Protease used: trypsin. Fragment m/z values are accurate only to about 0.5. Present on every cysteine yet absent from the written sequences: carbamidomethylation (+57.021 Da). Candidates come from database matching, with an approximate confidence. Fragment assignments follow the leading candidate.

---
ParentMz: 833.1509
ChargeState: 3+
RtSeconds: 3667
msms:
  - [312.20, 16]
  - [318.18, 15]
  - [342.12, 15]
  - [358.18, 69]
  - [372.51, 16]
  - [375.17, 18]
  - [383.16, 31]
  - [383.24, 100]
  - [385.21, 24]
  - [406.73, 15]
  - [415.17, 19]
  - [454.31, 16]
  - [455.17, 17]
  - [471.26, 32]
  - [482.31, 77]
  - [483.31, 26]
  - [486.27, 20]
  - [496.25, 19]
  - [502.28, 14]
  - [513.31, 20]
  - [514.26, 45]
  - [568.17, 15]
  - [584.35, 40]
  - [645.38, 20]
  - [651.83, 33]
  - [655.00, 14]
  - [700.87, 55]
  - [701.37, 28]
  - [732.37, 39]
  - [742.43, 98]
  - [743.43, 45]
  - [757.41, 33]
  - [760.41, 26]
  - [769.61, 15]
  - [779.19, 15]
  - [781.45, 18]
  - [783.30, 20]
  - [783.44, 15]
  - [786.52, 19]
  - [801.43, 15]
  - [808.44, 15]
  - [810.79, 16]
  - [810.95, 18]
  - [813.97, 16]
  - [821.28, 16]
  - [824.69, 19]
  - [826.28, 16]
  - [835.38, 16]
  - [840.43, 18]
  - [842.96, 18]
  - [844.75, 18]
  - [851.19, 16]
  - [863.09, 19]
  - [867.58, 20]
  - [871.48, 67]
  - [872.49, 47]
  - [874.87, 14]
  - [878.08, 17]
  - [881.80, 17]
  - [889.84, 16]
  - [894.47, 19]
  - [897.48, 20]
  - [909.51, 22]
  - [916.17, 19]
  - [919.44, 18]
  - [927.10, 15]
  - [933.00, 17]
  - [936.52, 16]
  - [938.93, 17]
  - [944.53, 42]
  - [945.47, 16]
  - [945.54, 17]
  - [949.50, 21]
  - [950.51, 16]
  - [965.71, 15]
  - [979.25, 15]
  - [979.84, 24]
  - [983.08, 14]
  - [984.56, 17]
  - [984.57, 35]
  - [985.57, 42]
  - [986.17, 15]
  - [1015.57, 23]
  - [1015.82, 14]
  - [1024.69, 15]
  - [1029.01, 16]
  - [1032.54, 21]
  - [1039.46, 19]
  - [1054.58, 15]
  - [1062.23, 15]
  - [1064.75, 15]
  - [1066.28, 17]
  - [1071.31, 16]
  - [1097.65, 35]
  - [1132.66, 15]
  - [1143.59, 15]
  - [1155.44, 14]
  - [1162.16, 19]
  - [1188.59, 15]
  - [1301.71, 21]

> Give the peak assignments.
y_3: 358.18
y_4: 471.26
y_5: 584.35
y_7: 742.43
y_8: 871.48
y_9: 984.57
y_10: 1097.65
y_18²⁺: 927.10
b_3: 312.20
b_4: 383.24
b_5: 482.31
b_6: 645.38
b_7: 760.41
b_9: 944.53
b_10: 1015.57
b_13: 1301.71
b_13²⁺: 651.83
b_14²⁺: 700.87
b_15²⁺: 757.41
b_16²⁺: 813.97
a_5 or y_4-NH3: 454.31
b_5 iso1: 483.31
y_7 iso1: 743.43
y_8 iso1: 872.49
b_9 iso1: 945.47

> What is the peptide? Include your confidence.
VLVAVYDALATQGVLLEGTLLKPN
Match probability: 99%

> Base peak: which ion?
m/z 383.24 is assigned as b_4, that is, the first 4 residues (VLVA), charge 1+.

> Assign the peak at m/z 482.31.
The peak at m/z 482.31 is assigned to b_5, which represents the first 5 residues (VLVAV), charge 1+.

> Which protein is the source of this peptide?
Fructose-bisphosphate aldolase (alp, Q42728), residues 347 to 370.

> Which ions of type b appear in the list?
b3, b4, b5, b6, b7, b9, b10, b13, b14, b15 and b16.